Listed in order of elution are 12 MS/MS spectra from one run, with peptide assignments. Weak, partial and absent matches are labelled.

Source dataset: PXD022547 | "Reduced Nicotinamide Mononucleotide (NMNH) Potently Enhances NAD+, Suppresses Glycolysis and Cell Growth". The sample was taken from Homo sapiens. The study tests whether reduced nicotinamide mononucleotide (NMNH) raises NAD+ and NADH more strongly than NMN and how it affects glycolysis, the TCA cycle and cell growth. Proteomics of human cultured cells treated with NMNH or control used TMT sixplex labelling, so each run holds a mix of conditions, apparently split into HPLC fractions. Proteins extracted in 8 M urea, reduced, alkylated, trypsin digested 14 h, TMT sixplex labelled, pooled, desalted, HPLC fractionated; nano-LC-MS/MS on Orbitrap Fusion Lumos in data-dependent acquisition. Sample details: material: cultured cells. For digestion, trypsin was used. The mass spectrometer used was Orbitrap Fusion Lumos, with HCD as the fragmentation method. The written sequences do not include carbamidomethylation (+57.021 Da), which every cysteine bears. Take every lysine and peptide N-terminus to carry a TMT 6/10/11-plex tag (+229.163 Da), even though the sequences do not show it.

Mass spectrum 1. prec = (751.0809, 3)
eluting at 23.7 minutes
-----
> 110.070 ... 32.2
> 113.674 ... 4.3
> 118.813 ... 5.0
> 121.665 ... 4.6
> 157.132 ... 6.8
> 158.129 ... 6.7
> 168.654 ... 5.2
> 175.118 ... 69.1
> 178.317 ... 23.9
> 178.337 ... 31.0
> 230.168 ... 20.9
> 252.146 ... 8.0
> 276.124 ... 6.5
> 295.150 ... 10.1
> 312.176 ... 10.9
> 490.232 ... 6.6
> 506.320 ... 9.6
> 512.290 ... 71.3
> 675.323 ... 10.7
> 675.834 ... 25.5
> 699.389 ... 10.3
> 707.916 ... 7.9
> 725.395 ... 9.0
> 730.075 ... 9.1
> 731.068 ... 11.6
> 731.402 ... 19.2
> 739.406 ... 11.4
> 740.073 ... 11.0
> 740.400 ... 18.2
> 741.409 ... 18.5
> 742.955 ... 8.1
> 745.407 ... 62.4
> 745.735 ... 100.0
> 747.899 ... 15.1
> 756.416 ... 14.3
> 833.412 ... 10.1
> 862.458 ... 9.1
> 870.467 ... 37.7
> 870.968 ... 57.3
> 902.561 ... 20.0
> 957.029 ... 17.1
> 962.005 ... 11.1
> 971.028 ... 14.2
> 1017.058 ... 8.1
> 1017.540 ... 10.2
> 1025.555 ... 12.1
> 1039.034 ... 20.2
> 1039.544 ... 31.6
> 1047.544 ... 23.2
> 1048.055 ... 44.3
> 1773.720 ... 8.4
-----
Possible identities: {"KVSEHSGGRDLDSLHR": "90%"}
Explained intensity: 53% | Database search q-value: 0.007 | Protein: Thioredoxin domain-containing protein 5 (TXNDC5, Q8NBS9) | Position in protein: 407-422
Assigned peaks: precursor-17^3+i = 745.735; y4 = 512.290; y1 = 175.118; precursor-17^3 = 745.407; b12^2+i = 870.968; b12^2 = 870.467; immonium H = 110.070; cleaved tag = 230.168; b4 = 902.561; y6 = 740.400; b10-17^2 = 747.899; b10^2 = 756.416; b14-17^2 = 962.005; y2 = 312.176; y2-17 = 295.150

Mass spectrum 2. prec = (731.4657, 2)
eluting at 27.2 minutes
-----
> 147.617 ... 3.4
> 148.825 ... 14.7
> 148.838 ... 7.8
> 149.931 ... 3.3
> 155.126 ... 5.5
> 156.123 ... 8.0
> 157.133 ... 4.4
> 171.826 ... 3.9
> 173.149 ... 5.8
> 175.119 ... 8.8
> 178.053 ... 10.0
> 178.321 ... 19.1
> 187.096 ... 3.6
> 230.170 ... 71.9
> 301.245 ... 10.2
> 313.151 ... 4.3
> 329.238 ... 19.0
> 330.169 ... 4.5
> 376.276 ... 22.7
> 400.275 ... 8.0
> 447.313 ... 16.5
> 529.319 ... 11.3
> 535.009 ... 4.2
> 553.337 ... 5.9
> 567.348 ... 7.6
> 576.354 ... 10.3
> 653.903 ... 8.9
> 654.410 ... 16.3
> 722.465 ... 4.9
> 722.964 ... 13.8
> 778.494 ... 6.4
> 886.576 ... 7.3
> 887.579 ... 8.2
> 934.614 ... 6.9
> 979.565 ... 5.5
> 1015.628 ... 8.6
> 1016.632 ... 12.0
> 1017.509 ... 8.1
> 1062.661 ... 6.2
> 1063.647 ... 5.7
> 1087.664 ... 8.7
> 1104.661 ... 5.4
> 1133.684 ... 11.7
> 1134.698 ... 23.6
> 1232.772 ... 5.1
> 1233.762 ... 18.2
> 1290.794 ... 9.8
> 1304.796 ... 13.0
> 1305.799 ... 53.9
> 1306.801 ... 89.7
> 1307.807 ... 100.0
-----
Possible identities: {"VAEKEAK": "99%"}
Explained intensity: 30% | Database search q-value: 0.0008 | Protein: Lysine--tRNA ligase (KARS1, Q15046) | Position in protein: 33-39
Assigned peaks: cleaved tag = 230.170; y1 = 376.276; b1 = 329.238; y2 = 447.313; y6 = 1133.684; b3 = 529.319; y3 = 576.354; a1 = 301.245; b5 = 1015.628; b4+i = 887.579; b2 = 400.275; y6^2 = 567.348; b4 = 886.576; y5 = 1062.661; precursor-18^2 = 722.465

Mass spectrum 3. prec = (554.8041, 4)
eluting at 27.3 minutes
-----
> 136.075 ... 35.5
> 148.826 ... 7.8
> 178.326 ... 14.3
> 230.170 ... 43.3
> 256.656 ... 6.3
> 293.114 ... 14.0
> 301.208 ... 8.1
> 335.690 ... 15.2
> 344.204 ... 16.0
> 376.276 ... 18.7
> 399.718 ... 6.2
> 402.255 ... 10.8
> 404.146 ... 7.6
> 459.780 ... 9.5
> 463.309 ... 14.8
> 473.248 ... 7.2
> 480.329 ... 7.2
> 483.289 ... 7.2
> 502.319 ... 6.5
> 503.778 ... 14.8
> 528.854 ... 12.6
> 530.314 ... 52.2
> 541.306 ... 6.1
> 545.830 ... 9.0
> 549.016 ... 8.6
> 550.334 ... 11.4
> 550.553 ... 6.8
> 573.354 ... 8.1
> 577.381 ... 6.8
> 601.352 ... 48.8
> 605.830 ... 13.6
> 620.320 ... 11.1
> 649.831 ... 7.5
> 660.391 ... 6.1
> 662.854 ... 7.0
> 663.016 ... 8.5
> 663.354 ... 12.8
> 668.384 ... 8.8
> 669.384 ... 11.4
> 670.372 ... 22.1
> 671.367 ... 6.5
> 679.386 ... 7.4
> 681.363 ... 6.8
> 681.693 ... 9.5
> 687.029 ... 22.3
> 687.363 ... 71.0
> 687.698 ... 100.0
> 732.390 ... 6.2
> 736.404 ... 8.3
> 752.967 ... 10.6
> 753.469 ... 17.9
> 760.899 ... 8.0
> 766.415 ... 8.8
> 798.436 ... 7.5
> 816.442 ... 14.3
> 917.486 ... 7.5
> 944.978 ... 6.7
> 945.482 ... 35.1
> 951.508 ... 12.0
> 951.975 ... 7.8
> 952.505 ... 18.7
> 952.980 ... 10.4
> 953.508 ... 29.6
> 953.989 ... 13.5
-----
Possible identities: {"AMKEYEGGRGESSK": "99%"}
Explained intensity: 22% | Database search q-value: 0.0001 | Protein: FACT complex subunit SSRP1 (SSRP1, Q08945) | Position in protein: 610-623
Assigned peaks: cleaved tag = 230.170; immonium Y = 136.075; y1 = 376.276; y2 = 463.309; y8^2 = 503.778; b6^2 = 605.830; b4^2 = 459.780; y5 = 736.404; b1 = 301.208; b10-17^2 = 760.899; y10^2 = 649.831; y4 = 679.386; b8^2 = 662.854; precursor-17^4 = 550.553; b9-17^2 = 732.390; b5^2 = 541.306

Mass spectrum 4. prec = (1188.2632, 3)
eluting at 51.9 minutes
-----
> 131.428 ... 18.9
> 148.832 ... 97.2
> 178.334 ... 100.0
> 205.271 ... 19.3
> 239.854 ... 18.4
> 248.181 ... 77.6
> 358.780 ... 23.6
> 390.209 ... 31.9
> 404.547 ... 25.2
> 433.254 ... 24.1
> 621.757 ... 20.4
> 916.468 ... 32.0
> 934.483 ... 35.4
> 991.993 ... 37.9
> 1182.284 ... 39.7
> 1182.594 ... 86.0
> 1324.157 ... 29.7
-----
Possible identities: {"HSTVFDNLPNPEDRKNYELLCGDNTR": "60%"}
Assigned peaks: precursor-17^3 = 1182.594; y14^2 = 991.993; y13^2 = 934.483; b6 = 916.468; y3 = 390.209; y20^2 = 1324.157

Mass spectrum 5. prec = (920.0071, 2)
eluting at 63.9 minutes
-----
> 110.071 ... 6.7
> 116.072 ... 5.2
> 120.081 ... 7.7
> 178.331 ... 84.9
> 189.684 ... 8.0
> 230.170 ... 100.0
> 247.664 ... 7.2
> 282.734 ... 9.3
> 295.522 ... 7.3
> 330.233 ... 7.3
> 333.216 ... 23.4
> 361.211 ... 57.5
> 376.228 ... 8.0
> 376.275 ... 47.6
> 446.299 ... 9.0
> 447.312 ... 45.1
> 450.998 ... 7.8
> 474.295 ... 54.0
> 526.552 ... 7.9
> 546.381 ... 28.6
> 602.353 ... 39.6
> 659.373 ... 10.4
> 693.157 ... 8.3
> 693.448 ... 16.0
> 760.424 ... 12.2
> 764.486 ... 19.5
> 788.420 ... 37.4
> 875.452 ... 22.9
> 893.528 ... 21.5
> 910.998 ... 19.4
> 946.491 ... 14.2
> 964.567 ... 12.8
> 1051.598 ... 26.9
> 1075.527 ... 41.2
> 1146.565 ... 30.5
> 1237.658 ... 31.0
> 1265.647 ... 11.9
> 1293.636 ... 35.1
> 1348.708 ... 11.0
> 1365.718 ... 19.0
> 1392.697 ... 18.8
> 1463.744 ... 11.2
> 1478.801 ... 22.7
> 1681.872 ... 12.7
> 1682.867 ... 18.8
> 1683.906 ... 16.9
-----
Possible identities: {"MLQGESAEAFVAK": "99%"}
Explained intensity: 80% | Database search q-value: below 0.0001 | Protein: U3 small nucleolar RNA-associated protein 6 homolog (UTP6, Q9NYH9) | Position in protein: 576-588
Assigned peaks: cleaved tag = 230.170; b1 = 361.211; b2 = 474.295; y1 = 376.275; y2 = 447.312; b8 = 1075.527; b3 = 602.353; b5 = 788.420; b10 = 1293.636; y10 = 1237.658; b9 = 1146.565; y3 = 546.381; y8 = 1051.598; a1 = 333.216; b6 = 875.452; y12 = 1478.801; y6 = 893.528; y5 = 764.486; precursor-18^2 = 910.998; y11 = 1365.718; b11 = 1392.697; y4 = 693.448; b7 = 946.491; y7 = 964.567; a5 = 760.424; a10 = 1265.647; b12 = 1463.744; y11-17 = 1348.708; b4 = 659.373; a2 = 446.299; immonium F = 120.081

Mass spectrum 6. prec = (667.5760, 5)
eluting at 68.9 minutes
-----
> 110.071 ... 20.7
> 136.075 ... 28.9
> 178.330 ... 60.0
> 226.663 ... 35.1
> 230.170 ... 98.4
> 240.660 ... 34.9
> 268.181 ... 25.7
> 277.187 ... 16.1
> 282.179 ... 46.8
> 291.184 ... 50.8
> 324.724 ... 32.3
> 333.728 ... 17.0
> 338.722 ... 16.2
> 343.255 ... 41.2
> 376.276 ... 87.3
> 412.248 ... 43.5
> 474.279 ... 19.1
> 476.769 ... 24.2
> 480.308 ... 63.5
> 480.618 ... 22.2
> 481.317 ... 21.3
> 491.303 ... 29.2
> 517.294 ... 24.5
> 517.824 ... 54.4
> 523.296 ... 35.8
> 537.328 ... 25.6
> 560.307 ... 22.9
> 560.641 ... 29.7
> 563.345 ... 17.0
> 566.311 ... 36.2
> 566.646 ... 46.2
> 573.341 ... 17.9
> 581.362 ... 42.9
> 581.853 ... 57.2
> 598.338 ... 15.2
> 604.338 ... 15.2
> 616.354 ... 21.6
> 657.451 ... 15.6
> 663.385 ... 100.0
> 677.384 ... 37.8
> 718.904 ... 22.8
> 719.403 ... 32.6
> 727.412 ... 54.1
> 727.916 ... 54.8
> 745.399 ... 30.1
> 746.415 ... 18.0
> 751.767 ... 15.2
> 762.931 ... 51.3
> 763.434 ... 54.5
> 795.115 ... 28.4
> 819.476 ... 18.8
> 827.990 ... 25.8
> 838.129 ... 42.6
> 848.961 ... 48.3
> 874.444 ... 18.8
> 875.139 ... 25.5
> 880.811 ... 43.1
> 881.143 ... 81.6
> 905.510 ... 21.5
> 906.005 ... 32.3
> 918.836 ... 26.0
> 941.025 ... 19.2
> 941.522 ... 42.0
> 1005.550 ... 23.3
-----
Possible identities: {"LHTLEEEKEELAQYQKWDK": "99%"}
Explained intensity: 70% | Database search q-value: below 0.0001 | Protein: Structural maintenance of chromosomes protein 3 (SMC3, Q9UQE7) | Position in protein: 200-218
Assigned peaks: y6^2 = 663.385; cleaved tag = 230.170; y1 = 376.276; y15^3+i = 881.143; y5^2 = 581.853; y7^2+i = 727.916; y8^2+i = 763.434; y4^2 = 517.824; y7^2 = 727.412; y8^2 = 762.931; b3^2 = 291.184; b10^2 = 848.961; b3-18^2 = 282.179; b10^3+i = 566.646; b5^2 = 412.248; y15^3 = 880.811; b3 = 581.362; b12^2+i = 941.522; b1 = 343.255; y3 = 677.384; b10^3 = 566.311; b9^3 = 523.296; b2^2 = 240.660; y7-17^2+i = 719.403; b11^2+i = 906.005; y2 = 491.303; immonium Y = 136.075; b6^2 = 476.769; y7-17^2 = 718.904; EEK internal = 616.354; b11^2 = 905.510; immonium H = 110.071; b12^2 = 941.025; y2-17 = 474.279; y9^2 = 819.476; y5-17^2 = 573.341; b4-18^2 = 338.722; y12^3 = 751.767; EEK-18 internal = 598.338

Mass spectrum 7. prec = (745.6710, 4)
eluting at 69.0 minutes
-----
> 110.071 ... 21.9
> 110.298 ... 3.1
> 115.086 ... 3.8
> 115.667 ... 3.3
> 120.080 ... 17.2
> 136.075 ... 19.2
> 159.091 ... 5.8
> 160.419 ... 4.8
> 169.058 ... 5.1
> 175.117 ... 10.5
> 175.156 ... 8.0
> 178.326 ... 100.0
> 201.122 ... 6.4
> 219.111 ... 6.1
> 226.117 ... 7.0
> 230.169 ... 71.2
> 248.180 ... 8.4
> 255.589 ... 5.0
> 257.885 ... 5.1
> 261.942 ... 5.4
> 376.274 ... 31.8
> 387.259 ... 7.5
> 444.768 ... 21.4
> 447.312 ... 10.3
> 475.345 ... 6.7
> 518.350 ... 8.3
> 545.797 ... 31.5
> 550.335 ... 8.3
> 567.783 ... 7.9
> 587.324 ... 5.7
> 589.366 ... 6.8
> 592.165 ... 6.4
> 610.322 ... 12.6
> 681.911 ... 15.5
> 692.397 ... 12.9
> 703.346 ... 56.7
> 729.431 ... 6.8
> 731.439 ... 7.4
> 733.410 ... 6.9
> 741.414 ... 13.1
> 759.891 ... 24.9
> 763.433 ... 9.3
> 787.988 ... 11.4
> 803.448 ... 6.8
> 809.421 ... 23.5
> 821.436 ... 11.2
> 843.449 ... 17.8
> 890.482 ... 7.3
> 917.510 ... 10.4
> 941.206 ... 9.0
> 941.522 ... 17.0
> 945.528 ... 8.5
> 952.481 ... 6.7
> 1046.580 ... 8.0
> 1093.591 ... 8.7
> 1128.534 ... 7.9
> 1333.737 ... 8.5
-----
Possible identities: {"WKDSDEADLVLAKEANMK": "99%"}
Explained intensity: 48% | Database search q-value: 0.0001 | Protein: Chromobox protein homolog 3 (CBX3, Q13185) | Position in protein: 142-159
Assigned peaks: cleaved tag = 230.169; b8^2 = 703.346; y1 = 376.274; b5^2 = 545.797; b9^2 = 759.891; b10^2 = 809.421; b3^2 = 444.768; y8^2 = 681.911; precursor-17^4 = 741.414; y4 = 692.397; b6^2 = 610.322; y10^2 = 787.988; y5 = 821.436; b14^3 = 763.433; y13^2 = 945.528; y15^2 = 1046.580; b2^2 = 387.259; y9^2 = 731.439; immonium W = 159.091

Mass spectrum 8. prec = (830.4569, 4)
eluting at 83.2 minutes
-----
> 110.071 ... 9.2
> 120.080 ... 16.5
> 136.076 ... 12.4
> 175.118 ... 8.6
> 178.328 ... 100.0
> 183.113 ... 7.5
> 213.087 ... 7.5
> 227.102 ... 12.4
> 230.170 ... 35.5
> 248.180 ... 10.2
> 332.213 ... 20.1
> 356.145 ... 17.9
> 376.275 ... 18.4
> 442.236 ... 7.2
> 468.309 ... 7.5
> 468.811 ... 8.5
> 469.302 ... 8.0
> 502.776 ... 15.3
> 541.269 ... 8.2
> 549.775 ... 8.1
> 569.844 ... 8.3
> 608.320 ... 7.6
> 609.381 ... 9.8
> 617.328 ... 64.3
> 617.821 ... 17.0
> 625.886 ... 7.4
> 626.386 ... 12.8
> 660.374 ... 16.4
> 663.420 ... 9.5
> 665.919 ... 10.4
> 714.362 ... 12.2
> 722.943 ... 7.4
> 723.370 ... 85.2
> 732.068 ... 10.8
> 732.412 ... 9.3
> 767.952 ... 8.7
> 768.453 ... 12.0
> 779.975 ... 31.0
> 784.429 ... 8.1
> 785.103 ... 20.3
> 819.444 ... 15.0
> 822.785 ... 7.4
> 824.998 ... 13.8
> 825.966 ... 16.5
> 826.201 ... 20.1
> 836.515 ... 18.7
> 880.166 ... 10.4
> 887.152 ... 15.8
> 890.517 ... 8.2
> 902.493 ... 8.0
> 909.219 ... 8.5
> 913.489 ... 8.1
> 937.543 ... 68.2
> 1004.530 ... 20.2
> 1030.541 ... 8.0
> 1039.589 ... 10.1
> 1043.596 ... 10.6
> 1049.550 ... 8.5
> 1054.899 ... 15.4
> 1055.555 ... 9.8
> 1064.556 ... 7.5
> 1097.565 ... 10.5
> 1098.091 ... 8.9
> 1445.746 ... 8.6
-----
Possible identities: {"TTLDKSLLDIISDPDAGTPEDKMR": "90%"}
Explained intensity: 50% | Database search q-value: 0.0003 | Protein: Sec1 family domain-containing protein 1 (SCFD1, Q8WVM8) | Position in protein: 432-455
Assigned peaks: y11^2 = 723.370; b13^2 = 937.543; y9^2 = 617.328; cleaved tag = 230.170; b10^2 = 779.975; y6 = 1004.530; precursor-17^4 = 826.201; y3^2 = 332.213; b11^2 = 836.515; precursor-18^4 = 825.966; b4 = 660.374; y20^3 = 887.152; y6^2 = 502.776; PE internal = 227.102; y11-18^2 = 714.362; b15^2 = 1043.596; b8^2 = 665.919; b7^2 = 609.381; y3 = 663.420; y11 = 1445.746; y1 = 175.118; y9-18^2 = 608.320; DP internal = 213.087

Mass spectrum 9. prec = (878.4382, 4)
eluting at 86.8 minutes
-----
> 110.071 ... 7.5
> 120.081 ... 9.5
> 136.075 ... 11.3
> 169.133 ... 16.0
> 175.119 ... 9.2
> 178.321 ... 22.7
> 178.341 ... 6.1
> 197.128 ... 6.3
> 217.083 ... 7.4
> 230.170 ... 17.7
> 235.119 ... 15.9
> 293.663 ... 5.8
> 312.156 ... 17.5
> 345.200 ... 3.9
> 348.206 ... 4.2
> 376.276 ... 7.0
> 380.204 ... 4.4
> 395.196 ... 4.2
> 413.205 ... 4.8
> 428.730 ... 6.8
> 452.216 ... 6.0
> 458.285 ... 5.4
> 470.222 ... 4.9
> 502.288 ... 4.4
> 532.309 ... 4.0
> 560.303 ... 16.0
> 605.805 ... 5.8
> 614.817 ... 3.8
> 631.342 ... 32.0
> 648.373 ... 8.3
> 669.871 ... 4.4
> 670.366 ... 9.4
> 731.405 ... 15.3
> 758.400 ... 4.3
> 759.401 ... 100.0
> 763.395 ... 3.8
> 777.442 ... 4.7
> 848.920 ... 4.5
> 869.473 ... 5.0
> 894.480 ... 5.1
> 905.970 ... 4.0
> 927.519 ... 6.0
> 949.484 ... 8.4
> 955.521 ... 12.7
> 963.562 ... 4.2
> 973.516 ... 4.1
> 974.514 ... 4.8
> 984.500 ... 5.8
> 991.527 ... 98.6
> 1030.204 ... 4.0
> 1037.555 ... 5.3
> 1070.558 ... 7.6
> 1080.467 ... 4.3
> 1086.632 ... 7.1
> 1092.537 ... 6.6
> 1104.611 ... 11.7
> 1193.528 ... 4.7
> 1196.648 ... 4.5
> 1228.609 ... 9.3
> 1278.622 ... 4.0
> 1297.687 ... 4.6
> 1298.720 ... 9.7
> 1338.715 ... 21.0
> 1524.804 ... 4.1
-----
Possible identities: {"GSWAQPVDTGVSEASLGDGEPHIPSLLSMSTR": "90%"}
Explained intensity: 69% | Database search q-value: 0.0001 | Protein: Constitutive coactivator of PPAR-gamma-like protein 2 (FAM120C, Q9NX05) | Position in protein: 559-590
Assigned peaks: b5 = 759.401; y9 = 991.527; b4 = 631.342; y12 = 1338.715; cleaved tag = 230.170; PVD internal = 312.156; PV-28 internal = 169.133; b3 = 560.303; PH internal = 235.119; a5 = 731.405; b7 = 955.521; y10 = 1104.611; b10 = 1228.609; y1 = 175.119; b8 = 1070.558; immonium H = 110.071; DT internal = 217.083; y21^2 = 1092.537; PV internal = 197.128; y19^2 = 984.500; y8 = 894.480; PVDT internal = 413.205; y9-17 = 974.514; y16^2 = 848.920; y12^2 = 669.871; PHI internal = 348.206; y14 = 1524.804; y9-18 = 973.516; a3 = 532.309; y25^2 = 1278.622

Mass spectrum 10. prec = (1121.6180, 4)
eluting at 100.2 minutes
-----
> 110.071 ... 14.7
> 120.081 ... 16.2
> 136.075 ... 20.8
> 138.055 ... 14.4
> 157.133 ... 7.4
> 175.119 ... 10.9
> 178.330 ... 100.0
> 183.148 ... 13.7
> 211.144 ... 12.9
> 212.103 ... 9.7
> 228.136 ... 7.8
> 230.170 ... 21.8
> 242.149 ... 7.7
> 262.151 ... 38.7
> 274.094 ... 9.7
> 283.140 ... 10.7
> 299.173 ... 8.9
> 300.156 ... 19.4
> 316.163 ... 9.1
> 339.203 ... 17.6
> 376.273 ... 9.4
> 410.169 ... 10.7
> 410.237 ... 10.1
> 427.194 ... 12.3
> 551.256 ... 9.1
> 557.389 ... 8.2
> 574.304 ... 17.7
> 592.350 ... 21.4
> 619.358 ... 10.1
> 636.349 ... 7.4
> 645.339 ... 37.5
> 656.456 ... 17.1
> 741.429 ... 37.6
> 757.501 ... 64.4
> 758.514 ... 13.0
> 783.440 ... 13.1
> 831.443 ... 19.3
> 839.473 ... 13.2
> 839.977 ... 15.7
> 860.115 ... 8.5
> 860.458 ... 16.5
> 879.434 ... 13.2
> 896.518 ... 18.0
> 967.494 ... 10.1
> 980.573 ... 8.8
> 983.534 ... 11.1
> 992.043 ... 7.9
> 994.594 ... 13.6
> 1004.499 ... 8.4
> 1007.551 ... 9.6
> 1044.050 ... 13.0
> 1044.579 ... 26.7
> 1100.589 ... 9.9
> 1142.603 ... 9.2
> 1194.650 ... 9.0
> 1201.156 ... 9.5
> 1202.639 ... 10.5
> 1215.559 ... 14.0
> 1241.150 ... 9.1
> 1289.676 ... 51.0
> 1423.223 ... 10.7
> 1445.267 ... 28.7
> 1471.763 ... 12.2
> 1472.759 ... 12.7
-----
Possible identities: {"ILTVTPSNQLQGLPLTPPVVVTHGVQIVHSSGELFQEYR": "60%"}
Assigned peaks: b5 = 757.501; y23^2 = 1289.676; y26^2 = 1445.267; cleaved tag = 230.170; immonium Y = 136.075; GEL internal = 300.156; b4 = 656.456; immonium F = 120.081; immonium H = 110.071; y10 = 1215.559; PSNQ internal = 427.194; y1 = 175.119; y22^2 = 1241.150; LQG internal = 299.173; y23^3 = 860.115; b3 = 557.389

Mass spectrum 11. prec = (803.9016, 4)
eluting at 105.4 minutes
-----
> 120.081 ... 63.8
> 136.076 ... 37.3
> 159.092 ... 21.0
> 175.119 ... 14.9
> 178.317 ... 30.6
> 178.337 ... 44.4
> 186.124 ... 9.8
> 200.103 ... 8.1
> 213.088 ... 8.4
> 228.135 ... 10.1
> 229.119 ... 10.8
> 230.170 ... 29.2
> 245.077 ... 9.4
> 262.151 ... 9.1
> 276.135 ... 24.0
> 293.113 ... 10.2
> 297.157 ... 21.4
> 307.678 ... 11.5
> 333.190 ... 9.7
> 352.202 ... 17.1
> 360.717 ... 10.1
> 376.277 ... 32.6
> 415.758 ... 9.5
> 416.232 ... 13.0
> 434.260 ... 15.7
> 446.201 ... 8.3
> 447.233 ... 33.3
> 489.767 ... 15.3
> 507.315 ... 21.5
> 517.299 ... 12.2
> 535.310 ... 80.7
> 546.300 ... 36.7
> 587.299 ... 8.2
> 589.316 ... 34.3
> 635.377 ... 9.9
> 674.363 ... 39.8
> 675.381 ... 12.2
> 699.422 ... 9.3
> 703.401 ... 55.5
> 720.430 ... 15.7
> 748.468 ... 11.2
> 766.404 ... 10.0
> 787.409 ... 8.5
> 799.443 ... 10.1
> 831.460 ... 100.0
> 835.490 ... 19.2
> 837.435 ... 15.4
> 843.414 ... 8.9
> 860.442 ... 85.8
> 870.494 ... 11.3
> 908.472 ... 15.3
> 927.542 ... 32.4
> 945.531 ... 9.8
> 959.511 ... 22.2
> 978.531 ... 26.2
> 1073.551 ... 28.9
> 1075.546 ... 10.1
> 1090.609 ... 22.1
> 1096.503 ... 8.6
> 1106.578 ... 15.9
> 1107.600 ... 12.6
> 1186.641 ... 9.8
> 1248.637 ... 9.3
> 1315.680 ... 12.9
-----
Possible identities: {"GFTPAQFQAALDEYEELNVWQVNASR": "99%"}
Explained intensity: 64% | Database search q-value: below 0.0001 | Protein: DNA replication licensing factor MCM7 (MCM7, P33993) | Position in protein: 688-713
Assigned peaks: b6 = 831.460; y7 = 860.442; b3 = 535.310; immonium F = 120.081; b5 = 703.401; y6 = 674.363; immonium Y = 136.076; y5 = 546.300; y4 = 447.233; cleaved tag = 230.170; y9 = 1073.551; b7 = 978.531; QF internal = 276.135; y8 = 959.511; a3 = 507.315; PAQ internal = 297.157; immonium W = 159.092; b8 = 1106.578; b2 = 434.260; y1 = 175.119; y11 = 1315.680; b3-18 = 517.299; LD internal = 229.119; EY internal = 293.113; LN internal = 228.135; y10 = 1186.641; y3 = 333.190; DE internal = 245.077; y2 = 262.151; y7-17 = 843.414; AQ internal = 200.103
Looks chimeric with: LQEVLDYLTNSASLQMK [z=3] - y1 = 376.277; y3 = 635.377; y4 = 748.468; y5 = 835.490; b6 = 927.542; b7 = 1090.609

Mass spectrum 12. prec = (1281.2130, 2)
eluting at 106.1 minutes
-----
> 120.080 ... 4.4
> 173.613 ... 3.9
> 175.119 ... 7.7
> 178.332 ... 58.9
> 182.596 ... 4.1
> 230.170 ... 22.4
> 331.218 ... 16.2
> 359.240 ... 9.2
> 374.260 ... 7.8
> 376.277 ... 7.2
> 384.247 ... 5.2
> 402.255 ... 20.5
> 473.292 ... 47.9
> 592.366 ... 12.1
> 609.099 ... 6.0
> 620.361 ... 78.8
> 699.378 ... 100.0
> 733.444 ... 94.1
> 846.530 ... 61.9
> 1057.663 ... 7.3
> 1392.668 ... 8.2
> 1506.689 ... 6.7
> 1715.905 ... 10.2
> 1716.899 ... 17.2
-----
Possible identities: {"TAAFLLPILSQIYSDGPGEALR": "90%"}
Explained intensity: 85% | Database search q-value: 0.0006 | Protein: ATP-dependent RNA helicase DDX3X (DDX3X, O00571) | Position in protein: 231-252
Assigned peaks: y7 = 699.378; b5 = 733.444; b4 = 620.361; b6 = 846.530; b3 = 473.292; cleaved tag = 230.170; b2 = 402.255; y16+i = 1716.899; b1 = 331.218; a4 = 592.366; y16 = 1715.905; y3 = 359.240; y13 = 1392.668; a2 = 374.260; y1 = 175.119; b2-18 = 384.247; immonium F = 120.080